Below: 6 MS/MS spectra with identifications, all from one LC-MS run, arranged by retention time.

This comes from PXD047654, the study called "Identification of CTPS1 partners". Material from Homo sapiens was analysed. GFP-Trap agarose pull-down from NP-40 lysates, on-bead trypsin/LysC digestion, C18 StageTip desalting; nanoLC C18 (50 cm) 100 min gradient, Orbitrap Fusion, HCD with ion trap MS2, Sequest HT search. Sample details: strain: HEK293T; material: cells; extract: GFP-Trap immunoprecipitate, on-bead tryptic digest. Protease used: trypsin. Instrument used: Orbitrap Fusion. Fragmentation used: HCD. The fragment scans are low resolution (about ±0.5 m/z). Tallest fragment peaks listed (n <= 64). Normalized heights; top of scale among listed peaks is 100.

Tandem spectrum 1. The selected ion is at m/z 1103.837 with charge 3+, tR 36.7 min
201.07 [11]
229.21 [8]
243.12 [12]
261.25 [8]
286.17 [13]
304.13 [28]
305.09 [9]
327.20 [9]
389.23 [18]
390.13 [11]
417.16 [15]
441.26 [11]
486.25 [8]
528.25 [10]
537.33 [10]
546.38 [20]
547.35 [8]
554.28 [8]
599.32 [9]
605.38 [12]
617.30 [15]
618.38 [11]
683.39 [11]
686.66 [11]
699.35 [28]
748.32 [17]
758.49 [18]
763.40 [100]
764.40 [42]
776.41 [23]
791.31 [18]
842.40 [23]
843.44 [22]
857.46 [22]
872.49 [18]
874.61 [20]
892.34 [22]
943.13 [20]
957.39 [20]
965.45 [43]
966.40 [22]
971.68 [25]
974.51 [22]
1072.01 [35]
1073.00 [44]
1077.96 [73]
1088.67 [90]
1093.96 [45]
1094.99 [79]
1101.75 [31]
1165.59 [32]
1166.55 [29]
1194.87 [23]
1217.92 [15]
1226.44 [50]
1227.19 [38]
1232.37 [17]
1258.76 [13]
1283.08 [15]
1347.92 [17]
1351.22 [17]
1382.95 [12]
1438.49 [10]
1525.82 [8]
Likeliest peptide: TSDIEANQPLETNKENSSSVTVSDPEM[Oxidation]ENK
Est. probability: 0.90
Annotated peaks:
243.12	y2-H2O
261.25	y2
286.17	b3-H2O
304.13	b3
389.23	a4
417.16	b4
528.25	b5-H2O
537.33	y4
546.38	b5
547.35	b5 iso1
599.32	b6-H2O
617.30	b6
763.40	y6
764.40	y6 iso1
842.40	b8-NH3
965.45	y8
966.40	y8 iso1
1073.00	b20²⁺
1165.59	y10
1166.55	y10 iso1
1226.44	y22²⁺
1382.95	y25²⁺
1438.49	y13 or y26-H2O²⁺
1525.82	y14

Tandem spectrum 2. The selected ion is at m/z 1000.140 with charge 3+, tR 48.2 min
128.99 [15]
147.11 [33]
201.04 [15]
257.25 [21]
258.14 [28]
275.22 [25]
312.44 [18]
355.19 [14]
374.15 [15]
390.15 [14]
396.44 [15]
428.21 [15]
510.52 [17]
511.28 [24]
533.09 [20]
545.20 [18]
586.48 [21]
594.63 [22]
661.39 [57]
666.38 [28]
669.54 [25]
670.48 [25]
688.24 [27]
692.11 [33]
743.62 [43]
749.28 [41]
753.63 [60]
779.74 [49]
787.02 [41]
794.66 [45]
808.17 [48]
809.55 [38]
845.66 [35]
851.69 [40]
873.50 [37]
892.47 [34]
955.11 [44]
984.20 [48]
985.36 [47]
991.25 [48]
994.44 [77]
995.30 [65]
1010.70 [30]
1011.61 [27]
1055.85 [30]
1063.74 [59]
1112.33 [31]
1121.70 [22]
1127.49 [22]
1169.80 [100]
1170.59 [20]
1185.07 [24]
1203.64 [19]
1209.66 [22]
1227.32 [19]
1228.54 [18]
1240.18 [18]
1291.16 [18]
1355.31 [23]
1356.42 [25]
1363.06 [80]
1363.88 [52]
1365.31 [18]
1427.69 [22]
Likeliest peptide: NRSYIDRDSEYLLQENEPDGTLDQK
Est. probability: 0.90
Annotated peaks:
147.11	y1
257.25	y2-H2O
258.14	y2-NH3
275.22	y2
390.15	y3
586.48	y5-H2O
661.39	y6
666.38	b16³⁺
749.28	b6
873.50	y8
994.44	precursor-H2O³⁺
1063.74	b17²⁺
1112.33	b18²⁺
1169.80	b19²⁺
1363.06	b23²⁺

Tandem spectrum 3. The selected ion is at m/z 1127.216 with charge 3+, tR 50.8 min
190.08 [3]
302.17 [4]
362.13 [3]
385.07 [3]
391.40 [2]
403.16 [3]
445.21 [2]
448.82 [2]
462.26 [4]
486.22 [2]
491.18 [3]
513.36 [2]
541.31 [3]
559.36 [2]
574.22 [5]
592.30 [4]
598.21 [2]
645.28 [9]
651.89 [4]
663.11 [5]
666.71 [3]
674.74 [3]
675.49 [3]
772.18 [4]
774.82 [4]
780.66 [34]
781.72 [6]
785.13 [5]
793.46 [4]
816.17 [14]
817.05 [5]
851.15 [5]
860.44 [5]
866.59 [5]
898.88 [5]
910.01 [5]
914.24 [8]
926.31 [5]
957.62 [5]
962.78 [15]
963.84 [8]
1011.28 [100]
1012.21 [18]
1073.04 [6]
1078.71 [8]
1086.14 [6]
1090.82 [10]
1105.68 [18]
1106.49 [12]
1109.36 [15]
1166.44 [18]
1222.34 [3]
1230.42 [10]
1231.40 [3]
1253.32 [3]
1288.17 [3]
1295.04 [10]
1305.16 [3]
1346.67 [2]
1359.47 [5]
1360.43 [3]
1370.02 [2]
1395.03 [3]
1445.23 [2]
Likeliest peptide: [Acetyl]-M[Oxidation]DGETAEEQGGPVPPPVAPGGPGLGGAPGGRREPK
Est. probability: 0.99
Annotated peaks:
190.08	b1
362.13	b3
448.82	y8²⁺
491.18	b4
541.31	y11²⁺
574.22	b5-H2O
592.30	b5
645.28	b6-H2O
663.11	b6
780.66	y17²⁺
816.17	y18²⁺
914.24	y20²⁺
962.78	y21²⁺
1011.28	y22²⁺
1109.36	y24²⁺
1166.44	y26²⁺
1230.42	y27²⁺
1295.04	y28²⁺
1395.03	y30²⁺
1445.23	y31²⁺

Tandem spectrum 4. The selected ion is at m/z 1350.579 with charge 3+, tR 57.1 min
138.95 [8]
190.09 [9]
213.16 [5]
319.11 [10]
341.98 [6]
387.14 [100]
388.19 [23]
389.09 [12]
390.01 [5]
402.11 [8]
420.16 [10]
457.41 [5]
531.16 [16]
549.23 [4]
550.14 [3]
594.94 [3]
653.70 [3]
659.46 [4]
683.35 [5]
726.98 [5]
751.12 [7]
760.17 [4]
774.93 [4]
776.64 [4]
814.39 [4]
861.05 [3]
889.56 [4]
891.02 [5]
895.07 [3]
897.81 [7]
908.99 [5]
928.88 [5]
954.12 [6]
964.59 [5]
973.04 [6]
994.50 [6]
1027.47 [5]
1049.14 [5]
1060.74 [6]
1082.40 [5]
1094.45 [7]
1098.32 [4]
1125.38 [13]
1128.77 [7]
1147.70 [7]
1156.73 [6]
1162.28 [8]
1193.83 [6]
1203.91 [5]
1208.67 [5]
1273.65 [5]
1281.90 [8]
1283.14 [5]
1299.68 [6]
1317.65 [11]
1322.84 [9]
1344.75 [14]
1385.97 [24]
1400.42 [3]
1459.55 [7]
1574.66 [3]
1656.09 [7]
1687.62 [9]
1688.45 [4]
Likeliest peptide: [Acetyl]-M[Oxidation]ETEQPEETFPNTETNGEFGKRPAEDM[Oxidation]EEEQAFK
Est. probability: 0.90
Annotated peaks:
190.09	b1
319.11	b2
402.11	b3-H2O
420.16	b3
531.16	b4-H2O
549.23	b4
891.02	y15²⁺
1027.47	y8
1125.38	y29³⁺ or y9-NH3
1162.28	y30-H2O³⁺ or y30-NH3³⁺
1281.90	y33-H2O³⁺ or y33-NH3³⁺
1344.75	precursor-H2O³⁺
1385.97	y24²⁺
1687.62	y29²⁺

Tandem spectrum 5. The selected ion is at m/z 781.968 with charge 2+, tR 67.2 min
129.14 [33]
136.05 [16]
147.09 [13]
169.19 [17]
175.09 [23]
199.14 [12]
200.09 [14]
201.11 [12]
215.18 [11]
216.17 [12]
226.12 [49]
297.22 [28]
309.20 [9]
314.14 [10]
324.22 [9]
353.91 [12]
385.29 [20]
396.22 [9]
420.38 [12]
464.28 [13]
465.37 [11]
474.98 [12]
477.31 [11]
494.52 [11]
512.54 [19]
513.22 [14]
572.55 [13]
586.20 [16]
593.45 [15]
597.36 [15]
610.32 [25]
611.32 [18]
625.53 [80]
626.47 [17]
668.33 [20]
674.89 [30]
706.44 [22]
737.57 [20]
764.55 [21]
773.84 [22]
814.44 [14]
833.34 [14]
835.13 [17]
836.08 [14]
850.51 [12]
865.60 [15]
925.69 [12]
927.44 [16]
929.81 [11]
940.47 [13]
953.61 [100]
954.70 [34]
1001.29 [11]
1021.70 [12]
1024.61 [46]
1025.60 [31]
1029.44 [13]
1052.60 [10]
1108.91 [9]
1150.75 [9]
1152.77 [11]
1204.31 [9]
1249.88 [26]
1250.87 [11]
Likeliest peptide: VDVPKAPGLGLVLER
Est. probability: 0.99
Annotated peaks:
175.09	y1
215.18	b2
314.14	b3
477.31	y9²⁺
610.32	b6
625.53	y12²⁺
674.89	y13²⁺
764.55	b8
953.61	y9
954.70	y9 iso1
1024.61	y10
1025.60	y10 iso1
1152.77	y11
1249.88	y12
1250.87	y12 iso1

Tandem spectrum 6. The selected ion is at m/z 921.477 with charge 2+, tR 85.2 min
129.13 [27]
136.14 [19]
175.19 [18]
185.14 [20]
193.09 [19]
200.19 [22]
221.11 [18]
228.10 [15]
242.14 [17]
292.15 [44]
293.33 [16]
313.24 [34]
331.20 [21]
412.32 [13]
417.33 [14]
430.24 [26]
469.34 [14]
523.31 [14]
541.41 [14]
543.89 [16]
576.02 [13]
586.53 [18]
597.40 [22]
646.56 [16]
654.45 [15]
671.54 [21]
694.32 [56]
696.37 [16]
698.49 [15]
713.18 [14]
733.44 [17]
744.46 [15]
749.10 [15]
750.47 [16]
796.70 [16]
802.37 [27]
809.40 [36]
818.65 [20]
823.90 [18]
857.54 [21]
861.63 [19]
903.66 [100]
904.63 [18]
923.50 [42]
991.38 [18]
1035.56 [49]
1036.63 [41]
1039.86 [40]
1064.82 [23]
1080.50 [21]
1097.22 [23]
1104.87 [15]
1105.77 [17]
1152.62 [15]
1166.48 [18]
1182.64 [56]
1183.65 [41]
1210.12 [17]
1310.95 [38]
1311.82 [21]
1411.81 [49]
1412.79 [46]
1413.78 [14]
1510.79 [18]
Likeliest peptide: TTQVTQFILDNYIER at M+1
Est. probability: 0.90
Annotated peaks:
136.14	imm(Y)
175.19	y1
185.14	b2-H2O
313.24	b3-H2O
331.20	b3
412.32	b4-H2O
417.33	y3
430.24	b4
694.32	y5
809.40	y6
861.63	y14-H2O²⁺
1035.56	y8
1036.63	y8 iso1
1182.64	y9
1183.65	y9 iso1
1411.81	y11
1412.79	y11 iso1
1510.79	y12